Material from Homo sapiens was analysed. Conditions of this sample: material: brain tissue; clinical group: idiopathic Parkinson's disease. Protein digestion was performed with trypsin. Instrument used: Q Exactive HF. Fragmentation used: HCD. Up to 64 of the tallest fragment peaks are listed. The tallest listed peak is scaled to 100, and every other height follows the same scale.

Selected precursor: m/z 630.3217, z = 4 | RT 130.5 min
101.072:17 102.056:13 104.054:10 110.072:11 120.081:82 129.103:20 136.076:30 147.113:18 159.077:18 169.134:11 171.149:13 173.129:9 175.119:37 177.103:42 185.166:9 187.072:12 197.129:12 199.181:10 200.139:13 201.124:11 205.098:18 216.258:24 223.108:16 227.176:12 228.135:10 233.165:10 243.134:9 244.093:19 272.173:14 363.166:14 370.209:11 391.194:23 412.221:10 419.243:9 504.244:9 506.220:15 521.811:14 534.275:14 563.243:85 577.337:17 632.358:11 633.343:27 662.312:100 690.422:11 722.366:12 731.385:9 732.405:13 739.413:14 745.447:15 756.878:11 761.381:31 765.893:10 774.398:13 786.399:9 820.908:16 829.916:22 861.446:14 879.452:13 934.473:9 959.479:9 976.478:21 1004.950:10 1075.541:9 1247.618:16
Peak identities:
- 175.119: y(1)
- 391.194: y(3)
- 506.220: y(4)
- 563.243: y(5)
- 662.312: y(6)
- 761.381: y(7)
- 1075.541: y(10)
- 187.072: b(2)
- 244.093: b(3)
- 504.244: b(5)
- 1247.618: b(11)
- 722.366: b(13)^2+
- 765.893: b(14)^2+
- 829.916: b(15)^2+
- 879.452: b(16)^2+
- 756.878: b(14)-H2O^2+
- 820.908: b(15)-H2O^2+
- 159.077: a(2)
- 169.134: int PV-CO
- 173.129: int LS-CO
- 177.103: int GF-CO
- 197.129: int PV
- 200.139: int QV-CO
- 201.124: int LS
- 205.098: int GF
- 228.135: int QV
- 412.221: int PVSQ
- 101.072: Imm-Q
- 110.072: Imm-H
- 120.081: Imm-F
- 136.076: Imm-Y
Ranked matches:
1. DAGFLSYKDHLPVSQVVVGDTDR (99%)
Chemical formula: C111H172N30O37
Mass error: +3.1 ppm
Explained intensity: 62%
Bond coverage: 13 of 22
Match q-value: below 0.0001
Protein: Contactin-associated protein-like 2 (CNTNAP2, Q9UHC6)
Organism: Homo sapiens